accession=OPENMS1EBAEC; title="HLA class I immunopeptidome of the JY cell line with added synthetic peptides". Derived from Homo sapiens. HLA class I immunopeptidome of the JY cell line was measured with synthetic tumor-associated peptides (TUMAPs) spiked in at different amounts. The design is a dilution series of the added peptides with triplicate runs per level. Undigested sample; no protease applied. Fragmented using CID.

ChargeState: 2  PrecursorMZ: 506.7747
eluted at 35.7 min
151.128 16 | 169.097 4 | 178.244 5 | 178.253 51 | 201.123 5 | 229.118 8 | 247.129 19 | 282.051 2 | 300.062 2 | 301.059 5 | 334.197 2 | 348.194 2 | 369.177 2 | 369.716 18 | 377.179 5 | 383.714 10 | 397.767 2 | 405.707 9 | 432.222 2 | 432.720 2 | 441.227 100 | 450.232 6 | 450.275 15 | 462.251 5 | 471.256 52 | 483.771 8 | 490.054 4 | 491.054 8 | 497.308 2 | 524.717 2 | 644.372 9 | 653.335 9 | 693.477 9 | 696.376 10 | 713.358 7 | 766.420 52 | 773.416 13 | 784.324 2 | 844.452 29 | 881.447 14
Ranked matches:
1. APAERQIDL - 99%
Calculated mass: 1011.5349 Da | Share of listed intensity explained: 63% | Observed mass: 1011.535 Da
Fragment annotation:
  169.097 b2
  229.118 y2-H2O
  247.129 y2
  369.177 b4
  383.714 b7²⁺
  432.222 b8-H2O²⁺
  432.720 b8-H2O²⁺ isotope
  441.227 b8²⁺
  462.251 y8-H2O²⁺
  471.256 y8²⁺
  644.372 y5
  653.335 b6
  766.420 b7
  773.416 y6
  844.452 y7
  881.447 b8